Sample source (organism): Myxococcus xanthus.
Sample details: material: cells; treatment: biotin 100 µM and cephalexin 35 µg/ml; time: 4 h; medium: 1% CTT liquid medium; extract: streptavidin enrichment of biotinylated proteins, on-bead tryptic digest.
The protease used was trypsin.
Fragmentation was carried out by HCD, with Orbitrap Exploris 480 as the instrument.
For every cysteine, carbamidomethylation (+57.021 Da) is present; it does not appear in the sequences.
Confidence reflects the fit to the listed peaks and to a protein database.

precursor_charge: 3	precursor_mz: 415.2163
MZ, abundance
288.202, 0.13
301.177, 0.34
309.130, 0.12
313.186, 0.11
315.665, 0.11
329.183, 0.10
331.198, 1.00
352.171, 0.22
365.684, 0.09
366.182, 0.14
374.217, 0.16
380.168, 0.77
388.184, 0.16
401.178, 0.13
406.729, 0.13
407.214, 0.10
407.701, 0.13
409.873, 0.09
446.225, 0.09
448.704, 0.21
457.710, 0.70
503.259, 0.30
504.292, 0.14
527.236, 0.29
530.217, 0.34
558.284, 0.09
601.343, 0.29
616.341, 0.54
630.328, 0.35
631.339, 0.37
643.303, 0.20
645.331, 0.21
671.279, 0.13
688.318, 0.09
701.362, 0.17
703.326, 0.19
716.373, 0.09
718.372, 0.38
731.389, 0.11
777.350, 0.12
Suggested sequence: REDELPGKGSR (prob. 0.90)
Modified residues: none | Elemental formula: C50H86N18O19 | Monoisotopic mass: 1242.6317 Da | Mass error: -3.7 ppm | Intensity explained: 15% | Bond coverage: 4 of 10 | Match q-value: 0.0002 | Observed mass: 1242.627 Da
Ion assignments:
504.292 y5+
601.343 y6+
301.177 y6++
401.178 b3+
530.217 b4+
643.303 b5+